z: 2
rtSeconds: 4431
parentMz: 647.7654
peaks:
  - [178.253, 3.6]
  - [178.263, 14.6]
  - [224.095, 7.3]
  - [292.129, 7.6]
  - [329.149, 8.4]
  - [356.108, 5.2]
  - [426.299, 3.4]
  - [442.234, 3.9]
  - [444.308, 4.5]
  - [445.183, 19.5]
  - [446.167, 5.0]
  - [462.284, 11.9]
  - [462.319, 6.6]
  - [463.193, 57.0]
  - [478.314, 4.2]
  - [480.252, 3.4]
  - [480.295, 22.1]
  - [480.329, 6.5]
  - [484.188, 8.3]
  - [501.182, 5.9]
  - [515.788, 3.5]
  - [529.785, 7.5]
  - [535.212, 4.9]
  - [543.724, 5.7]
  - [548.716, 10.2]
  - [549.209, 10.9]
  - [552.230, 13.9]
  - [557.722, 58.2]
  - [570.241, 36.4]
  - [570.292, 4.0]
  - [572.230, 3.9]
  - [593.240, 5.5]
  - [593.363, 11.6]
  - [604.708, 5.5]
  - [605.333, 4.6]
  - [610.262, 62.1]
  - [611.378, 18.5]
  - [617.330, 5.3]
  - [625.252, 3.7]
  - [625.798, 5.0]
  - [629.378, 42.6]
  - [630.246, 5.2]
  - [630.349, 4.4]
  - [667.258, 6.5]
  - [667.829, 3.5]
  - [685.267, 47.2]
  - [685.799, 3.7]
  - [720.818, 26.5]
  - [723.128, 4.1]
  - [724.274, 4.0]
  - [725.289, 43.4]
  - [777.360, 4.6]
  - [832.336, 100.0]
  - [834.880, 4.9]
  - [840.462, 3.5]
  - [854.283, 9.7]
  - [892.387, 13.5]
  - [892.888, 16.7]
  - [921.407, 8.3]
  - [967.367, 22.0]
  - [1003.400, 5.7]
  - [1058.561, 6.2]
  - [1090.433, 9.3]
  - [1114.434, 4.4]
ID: EEDPVDFGNSW (confidence 99%)
Modified residues: none; Elemental formula: C57H75N13O22; Theoretical neutral mass: 1293.5150 Da; Explained intensity: 49%; Bonds covered: 6 of 10; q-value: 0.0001; Species: Homo sapiens; Observed mass: 1293.516 Da; Order not fixed by the main ion series: E1-D3, P4-V5, G8-N9
Fragment ions: y(2) +SW = 292.129; y(4) +GN = 463.193; y(5) +F = 610.262; y(6) +D = 725.289; y(8) +PV = 921.407; b(5) = 570.241; b(6) +D = 685.267; b(7) +F = 832.336; b(9) +GN = 1003.400; b(10) +S = 1090.433; y(4)-H2O = 445.183; y(4)-NH3 = 446.167; y(5)-NH3 = 593.240; b(3)-H2O = 356.108; b(5)-H2O = 552.230; b(6)-H2O = 667.258

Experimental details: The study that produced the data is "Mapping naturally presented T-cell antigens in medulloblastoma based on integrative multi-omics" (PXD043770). Derived from Homo sapiens. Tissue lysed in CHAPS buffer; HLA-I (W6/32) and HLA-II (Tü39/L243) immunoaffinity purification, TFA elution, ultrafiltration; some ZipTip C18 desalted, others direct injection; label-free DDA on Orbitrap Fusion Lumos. The experiment did not involve protease digestion of the sample. The instrument was Orbitrap Fusion Lumos, and the fragmentation method was CID.